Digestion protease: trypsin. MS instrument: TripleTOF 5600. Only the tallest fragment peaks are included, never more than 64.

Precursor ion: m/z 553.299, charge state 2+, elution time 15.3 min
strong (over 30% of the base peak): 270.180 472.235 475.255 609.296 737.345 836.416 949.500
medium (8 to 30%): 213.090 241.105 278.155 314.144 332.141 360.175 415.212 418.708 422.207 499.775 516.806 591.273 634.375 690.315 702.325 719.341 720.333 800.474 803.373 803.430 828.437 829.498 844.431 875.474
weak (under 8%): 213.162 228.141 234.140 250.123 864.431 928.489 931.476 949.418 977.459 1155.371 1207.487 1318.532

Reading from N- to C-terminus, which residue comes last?
Lysine, i.e. K.

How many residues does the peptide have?
Residue count: 10.

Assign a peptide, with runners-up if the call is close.
GVIVQHGHMK
Reliability: 0.99
Alternative assignments: none close

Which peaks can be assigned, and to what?
y7 836.416; b3 270.180; y5 609.296; y8 949.500; y4 472.235; y6 737.345; y8++ 475.255; y6-NH3 720.333; y3 415.212; y2 278.155; b6 634.375; y7++ 418.708; b8 828.437